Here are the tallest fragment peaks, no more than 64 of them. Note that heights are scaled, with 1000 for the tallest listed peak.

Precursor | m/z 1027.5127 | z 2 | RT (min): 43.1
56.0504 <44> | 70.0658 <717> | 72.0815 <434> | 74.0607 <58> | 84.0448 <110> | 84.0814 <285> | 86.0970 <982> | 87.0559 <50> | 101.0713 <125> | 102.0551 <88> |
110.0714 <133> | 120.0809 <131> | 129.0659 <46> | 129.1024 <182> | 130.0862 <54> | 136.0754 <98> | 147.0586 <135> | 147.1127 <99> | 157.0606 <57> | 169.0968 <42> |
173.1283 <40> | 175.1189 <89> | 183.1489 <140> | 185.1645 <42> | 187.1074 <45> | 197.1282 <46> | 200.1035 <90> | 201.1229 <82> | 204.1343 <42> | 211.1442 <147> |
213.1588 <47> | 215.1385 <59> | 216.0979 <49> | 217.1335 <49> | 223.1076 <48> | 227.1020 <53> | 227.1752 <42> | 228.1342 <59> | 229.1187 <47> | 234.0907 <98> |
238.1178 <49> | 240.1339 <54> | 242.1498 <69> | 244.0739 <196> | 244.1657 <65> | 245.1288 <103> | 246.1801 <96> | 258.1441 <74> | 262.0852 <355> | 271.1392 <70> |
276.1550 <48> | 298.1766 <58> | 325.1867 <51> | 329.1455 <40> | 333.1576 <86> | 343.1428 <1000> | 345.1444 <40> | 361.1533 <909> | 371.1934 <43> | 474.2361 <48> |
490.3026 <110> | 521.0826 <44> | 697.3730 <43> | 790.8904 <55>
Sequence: C[Propionamide]SVLPLSQNQEFM[Oxidation]PFVK (good)
Mods: propionamide on C1 and oxidation on M13 | Formula: C92H144N22O27S2 | Error: +4.7 ppm | Intensity explained: 81% | Organism: Homo sapiens | Residues the ladder does not order: C1-S2, P5-M13, P14-F15
Interpreted peaks:
70.0658: P immonium
72.0815: V immonium
84.0448: E-H2O immonium
84.0814: K-NH3 immonium
86.0970: L/I immonium
87.0559: N immonium
101.0713: Q immonium
102.0551: E immonium
120.0809: F immonium
129.1024: y1-H2O
130.0862: y1-NH3
147.0586: a1
147.1127: y1
169.0968: internal-SV-H2O
173.1283: internal-LS-CO
183.1489: internal-LP-CO
185.1645: internal-VL-CO
187.1074: internal-SV
201.1229: internal-LS
211.1442: internal-LP
213.1588: internal-VL
216.0979: internal-SQ
217.1335: internal-PF-CO
234.0907: a2
244.0739: b2-H2O
245.1288: internal-PF
246.1801: y2
262.0852: b2
298.1766: internal-PLS
333.1576: a3
343.1428: b3-H2O
361.1533: b3
474.2361: b4
490.3026: y4
790.8904: y13^2

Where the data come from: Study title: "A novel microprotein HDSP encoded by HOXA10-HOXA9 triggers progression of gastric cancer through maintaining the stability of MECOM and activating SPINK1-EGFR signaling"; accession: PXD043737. The sample was sourced from Homo sapiens. Proteins were proteolysed with trypsin. Instrument: Q Exactive HF; fragmentation: HCD.